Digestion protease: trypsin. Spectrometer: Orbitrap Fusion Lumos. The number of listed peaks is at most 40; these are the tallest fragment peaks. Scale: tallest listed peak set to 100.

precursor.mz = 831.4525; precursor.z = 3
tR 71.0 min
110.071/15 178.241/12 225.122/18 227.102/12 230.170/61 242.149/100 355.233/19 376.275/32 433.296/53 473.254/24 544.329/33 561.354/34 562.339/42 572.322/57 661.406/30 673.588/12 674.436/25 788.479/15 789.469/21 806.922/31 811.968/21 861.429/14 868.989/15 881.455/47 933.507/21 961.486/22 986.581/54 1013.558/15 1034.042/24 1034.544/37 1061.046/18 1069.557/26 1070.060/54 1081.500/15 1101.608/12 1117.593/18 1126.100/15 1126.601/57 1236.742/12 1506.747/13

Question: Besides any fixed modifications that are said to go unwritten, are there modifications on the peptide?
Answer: Yes, modified as follows: a TMT 6/10/11-plex tag on K10 and a TMT 6/10/11-plex tag on K18.

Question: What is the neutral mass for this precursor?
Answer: Computed: 2491.336 Da. Method: (m/z − 1.00728) × 3.

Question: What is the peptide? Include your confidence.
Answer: LQIASDENYK[+229.1629]DPTNLQGK[+229.1629] 0.99

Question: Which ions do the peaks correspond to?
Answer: 376.275 -> y1; 433.296 -> y2; 561.354 -> y3; 674.436 -> y4; 788.479 -> y5; 986.581 -> y7; 1101.608 -> y8; 1034.042 -> y14^2; 1069.557 -> y15^2; 1126.100 -> y16^2; 242.149 -> b2; 355.233 -> b3; 1506.747 -> b11; 544.329 -> y3-NH3; 1061.046 -> y15-NH3^2; 1117.593 -> y16-NH3^2; 225.122 -> b2-NH3; 230.170 -> whole tag; 1034.544 -> y14^2 M+1; 1070.060 -> y15^2 M+1

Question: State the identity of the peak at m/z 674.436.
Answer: m/z 674.436 corresponds to y4, i.e. the last 4 residues (LQGK), charge 1+.

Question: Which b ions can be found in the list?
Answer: b2, b3 and b11.

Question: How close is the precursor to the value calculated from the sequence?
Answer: The error is +1.3 ppm, given a calculated m/z of 831.4514.

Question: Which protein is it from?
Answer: Spectrin alpha, non-erythrocytic 1 (SPTAN1, A0ABI8AFI9), residues 64 to 81.